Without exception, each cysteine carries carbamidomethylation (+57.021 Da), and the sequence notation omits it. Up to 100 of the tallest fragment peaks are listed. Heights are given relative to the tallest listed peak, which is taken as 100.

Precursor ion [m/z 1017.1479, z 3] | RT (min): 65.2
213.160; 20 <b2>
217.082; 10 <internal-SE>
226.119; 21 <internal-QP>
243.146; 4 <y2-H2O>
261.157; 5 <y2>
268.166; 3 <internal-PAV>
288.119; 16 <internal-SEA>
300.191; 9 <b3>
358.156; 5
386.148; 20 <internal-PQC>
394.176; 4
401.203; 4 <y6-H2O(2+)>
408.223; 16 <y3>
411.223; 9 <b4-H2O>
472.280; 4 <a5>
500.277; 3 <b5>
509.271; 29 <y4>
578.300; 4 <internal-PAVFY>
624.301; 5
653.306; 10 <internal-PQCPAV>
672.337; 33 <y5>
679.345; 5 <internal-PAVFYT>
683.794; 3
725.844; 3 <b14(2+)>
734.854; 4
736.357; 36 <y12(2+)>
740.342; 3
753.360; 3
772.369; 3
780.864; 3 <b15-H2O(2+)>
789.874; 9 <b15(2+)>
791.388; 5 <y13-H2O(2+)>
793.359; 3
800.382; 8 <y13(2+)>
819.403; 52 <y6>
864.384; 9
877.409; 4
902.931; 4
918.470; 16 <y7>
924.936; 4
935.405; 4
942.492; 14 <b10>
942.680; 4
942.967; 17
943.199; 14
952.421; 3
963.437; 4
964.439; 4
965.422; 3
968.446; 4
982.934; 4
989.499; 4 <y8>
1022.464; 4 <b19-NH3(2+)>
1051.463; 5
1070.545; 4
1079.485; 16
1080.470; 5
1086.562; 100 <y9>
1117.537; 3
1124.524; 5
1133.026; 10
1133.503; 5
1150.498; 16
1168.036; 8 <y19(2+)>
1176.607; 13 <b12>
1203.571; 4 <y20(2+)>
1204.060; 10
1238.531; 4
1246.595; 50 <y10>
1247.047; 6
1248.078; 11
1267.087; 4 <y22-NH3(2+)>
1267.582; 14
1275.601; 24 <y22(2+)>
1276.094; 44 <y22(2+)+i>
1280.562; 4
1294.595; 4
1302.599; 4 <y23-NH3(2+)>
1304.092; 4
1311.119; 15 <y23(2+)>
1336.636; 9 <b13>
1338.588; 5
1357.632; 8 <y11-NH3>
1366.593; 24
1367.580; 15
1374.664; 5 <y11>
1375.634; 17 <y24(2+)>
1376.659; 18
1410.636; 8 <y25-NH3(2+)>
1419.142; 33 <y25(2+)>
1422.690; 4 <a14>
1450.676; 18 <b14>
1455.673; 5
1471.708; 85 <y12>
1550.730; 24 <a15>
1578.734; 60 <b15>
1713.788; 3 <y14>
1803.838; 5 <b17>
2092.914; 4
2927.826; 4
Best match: VLSEAGSAARFSCNQPQCPAVFYTFNK
Confidence: 99%
Mass error: -0.1 ppm
Explained intensity: 75%
Residues whose order the peaks leave open: V1-L2, G6-S7, A9-R10, F11-S12, N26-K27

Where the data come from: Sample origin: Homo sapiens. Experimental condition: strain: U2OS; treatment: hydroxyurea; time: 2 h; extract: His10-SUMO-2 conjugate purification (denaturing). The protease here was trypsin. The experiment used HCD for fragmentation.